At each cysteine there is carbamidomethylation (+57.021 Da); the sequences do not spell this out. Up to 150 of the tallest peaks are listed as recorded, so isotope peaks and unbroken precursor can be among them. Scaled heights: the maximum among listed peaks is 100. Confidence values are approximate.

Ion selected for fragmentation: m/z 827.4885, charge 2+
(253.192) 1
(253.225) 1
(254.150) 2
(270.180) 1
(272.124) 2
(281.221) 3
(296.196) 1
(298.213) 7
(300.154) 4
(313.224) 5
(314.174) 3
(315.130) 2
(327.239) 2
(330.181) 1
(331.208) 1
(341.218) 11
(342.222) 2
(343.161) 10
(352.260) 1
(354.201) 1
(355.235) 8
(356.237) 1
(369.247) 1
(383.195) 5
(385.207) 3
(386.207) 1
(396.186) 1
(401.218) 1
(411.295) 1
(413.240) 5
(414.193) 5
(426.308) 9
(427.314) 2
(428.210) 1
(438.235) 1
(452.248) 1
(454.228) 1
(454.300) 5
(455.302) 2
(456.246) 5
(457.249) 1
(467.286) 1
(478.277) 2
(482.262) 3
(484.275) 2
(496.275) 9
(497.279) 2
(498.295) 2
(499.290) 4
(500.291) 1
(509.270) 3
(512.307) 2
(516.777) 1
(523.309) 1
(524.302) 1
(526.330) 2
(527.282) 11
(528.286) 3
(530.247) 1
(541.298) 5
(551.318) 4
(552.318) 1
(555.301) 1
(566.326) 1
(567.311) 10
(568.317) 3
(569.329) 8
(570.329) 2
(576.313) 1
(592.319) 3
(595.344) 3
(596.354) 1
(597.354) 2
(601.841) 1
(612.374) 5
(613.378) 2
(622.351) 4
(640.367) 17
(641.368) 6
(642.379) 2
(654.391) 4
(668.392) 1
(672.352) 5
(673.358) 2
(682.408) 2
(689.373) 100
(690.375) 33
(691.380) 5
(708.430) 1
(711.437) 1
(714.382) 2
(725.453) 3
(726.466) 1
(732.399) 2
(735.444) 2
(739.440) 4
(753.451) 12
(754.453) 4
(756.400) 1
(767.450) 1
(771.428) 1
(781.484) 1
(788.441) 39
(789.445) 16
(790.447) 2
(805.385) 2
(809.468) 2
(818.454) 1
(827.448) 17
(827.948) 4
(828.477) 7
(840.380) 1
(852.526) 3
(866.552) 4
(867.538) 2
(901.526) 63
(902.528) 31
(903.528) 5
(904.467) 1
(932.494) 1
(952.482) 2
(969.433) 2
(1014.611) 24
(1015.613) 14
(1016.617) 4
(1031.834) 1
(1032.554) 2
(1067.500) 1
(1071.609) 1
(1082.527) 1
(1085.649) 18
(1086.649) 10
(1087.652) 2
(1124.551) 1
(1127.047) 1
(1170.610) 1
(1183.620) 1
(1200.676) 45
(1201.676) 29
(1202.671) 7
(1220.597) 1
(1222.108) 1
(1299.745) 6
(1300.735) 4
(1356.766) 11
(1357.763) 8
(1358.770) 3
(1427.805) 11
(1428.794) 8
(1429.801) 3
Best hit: LLAGVDAILVPGGFGVR
ID confidence: firm
PTMs: none; Molecular formula: C77H128N20O20; Theoretical neutral mass: 1652.9614 Da; Precursor error: +0.6 ppm; Share of listed intensity explained: 73%; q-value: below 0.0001; Protein match: CTP synthase (pyrG, Q1DDB7); Organism: Myxococcus xanthus; Order not fixed by the main ion series: G15-R17
Peak assignments: int. VPG 254.150, int. GVD 272.124, b3 298.213, int. DAI 300.154, a4 327.239, y3 331.208, int. LAGV 341.218, int. LAGV iso1 342.222, int. AGVD 343.161, b4 355.235, b4 iso1 356.237, int. DAIL 413.240, a5 426.308, a5 iso1 427.314, b5 454.300, b5 iso1 455.302, y4 478.277, b6-H2O 551.318, b6-H2O iso1 552.318, b6 569.329, b6 iso1 570.329, y6 592.319, a7 612.374, a7 iso1 613.378, b7-H2O 622.351, b7 640.367, b7 iso1 641.368, y7-NH3 672.352, y7-NH3 iso1 673.358, y7 689.373, y7 iso1 690.375, y7 iso2 691.380, a8 725.453, b8-H2O 735.444, b8 753.451, b8 iso1 754.453, y8 788.441, y8 iso1 789.445, y8 iso2 790.447, y9 901.526, y9 iso1 902.528, y9 iso2 903.528, y10 1014.611, y10 iso1 1015.613, y10 iso2 1016.617, y11 1085.649, y11 iso1 1086.649, y11 iso2 1087.652, y12 1200.676, y12 iso1 1201.676, y12 iso2 1202.671, y13 1299.745, y14 1356.766, y14 iso1 1357.763, y14 iso2 1358.770, y15 1427.805

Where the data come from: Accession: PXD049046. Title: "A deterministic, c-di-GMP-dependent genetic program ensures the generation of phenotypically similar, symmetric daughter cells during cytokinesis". Derived from Myxococcus xanthus. Conditions of this sample: material: cells; treatment: biotin 100 µM and cephalexin 35 µg/ml; time: 4 h; medium: 1% CTT liquid medium; extract: streptavidin enrichment of biotinylated proteins, on-bead tryptic digest. Protein cleavage by trypsin. Spectra were acquired by HCD fragmentation; the instrument was Orbitrap Exploris 480.